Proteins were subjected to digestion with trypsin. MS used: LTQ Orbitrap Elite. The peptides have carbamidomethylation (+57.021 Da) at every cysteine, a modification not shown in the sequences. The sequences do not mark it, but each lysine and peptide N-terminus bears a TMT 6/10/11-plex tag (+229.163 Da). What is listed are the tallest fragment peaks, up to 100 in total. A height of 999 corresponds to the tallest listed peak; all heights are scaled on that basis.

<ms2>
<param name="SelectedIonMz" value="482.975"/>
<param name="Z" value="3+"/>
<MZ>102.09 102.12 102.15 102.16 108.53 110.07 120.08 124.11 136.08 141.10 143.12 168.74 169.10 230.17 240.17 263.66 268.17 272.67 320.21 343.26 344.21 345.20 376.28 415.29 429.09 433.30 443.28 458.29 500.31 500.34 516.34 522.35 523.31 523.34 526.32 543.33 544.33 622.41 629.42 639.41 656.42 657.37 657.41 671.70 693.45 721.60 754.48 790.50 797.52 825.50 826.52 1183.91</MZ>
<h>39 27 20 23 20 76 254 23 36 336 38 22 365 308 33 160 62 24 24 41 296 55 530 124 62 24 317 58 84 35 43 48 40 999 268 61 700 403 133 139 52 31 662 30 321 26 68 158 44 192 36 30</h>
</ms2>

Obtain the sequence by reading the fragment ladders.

In neutral form, the 3+ precursor at m/z 482.975 has a mass of 1445.903 Da.

y series, read from the C-terminus, beginning at water plus a proton (19.018):
y1 376.28: +357.26 = K(+229.16)
y2 523.34: +147.06 = F
y3 622.41: +99.07 = V
y4 693.45: +71.04 = A
y5 790.50: +97.05 = P
From the end of the y ladder to the whole peptide (MH+): 656.41 = a gap, left open

Starting from a proton (1.007), the b series reads from the N-terminus:
b1 344.21: +343.20 = N with the terminal +229.16
b2 443.28: +99.07 = V
b3 544.33: +101.05 = T
b4 657.41: +113.08 = L/I
b6 825.50: +168.09 = a gap that may be A + P (this step gives no order)
MH+ - H2O - last b ion: 603.40 = a gap, left open

The spectrum is assigned to NVTLPAVFK, calculated mass 1445.901 Da. The mass differences alone cannot distinguish L from I.

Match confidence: 99%
Peak assignments:
- y1, 376.28
- y2, 523.34
- y3, 622.41
- y4, 693.45
- y5, 790.50
- b1, 344.21
- b2, 443.28
- b3, 544.33
- b4, 657.41
- b6, 825.50
- b3-H2O, 526.32
- b4-H2O, 639.41
- a2, 415.29
- a4, 629.42
- int PA-CO, 141.10
- int PA, 169.10
- int PAV, 268.17
- imm. F, 120.08
- tag ion, 230.17